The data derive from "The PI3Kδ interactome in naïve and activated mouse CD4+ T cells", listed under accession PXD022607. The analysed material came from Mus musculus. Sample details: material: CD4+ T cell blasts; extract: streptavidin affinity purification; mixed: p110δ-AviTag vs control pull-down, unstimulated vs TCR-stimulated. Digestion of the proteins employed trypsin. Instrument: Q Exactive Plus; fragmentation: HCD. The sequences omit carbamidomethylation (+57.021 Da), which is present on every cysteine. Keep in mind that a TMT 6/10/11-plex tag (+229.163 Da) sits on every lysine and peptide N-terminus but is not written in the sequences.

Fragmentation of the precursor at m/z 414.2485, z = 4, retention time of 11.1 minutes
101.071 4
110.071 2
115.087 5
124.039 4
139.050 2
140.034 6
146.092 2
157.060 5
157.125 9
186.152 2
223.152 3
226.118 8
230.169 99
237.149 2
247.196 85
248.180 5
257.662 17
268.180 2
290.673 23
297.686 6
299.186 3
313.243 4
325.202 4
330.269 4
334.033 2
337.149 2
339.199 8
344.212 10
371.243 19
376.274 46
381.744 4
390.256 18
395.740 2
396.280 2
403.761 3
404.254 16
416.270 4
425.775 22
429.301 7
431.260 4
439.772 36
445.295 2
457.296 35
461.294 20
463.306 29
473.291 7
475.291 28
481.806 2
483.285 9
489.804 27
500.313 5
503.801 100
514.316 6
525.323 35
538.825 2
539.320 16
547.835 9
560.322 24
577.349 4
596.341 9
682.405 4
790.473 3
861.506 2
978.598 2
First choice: NRPPLAAGANSK
Conf.: near certain
Other candidates: none
PTMs: only the fixed ones; Molecular formula: C66[13C]8H126N20[15N]2O20; Monoisotopic mass: 1652.9728 Da; Bond coverage: 10 of 11; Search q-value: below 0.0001; Organism: Mus musculus; Observed mass: 1652.965 Da
Fragment annotation: 223.152 -> y2-H2O++, 230.169 -> cleaved tag, 290.673 -> b3-NH3++, 299.186 -> b3++, 339.199 -> b4-NH3++, 344.212 -> b1, 376.274 -> y1, 395.740 -> b5-NH3++, 404.254 -> b5++, 431.260 -> b6-NH3++, 439.772 -> b6++, 445.295 -> y2-H2O, 463.306 -> y2, 475.291 -> b7++, 483.285 -> b2-NH3, 500.313 -> b2, 503.801 -> b8++, 539.320 -> b9++, 560.322 -> y3-NH3, 577.349 -> y3, 596.341 -> b10++, 790.473 -> b5-NH3, 861.506 -> b6-NH3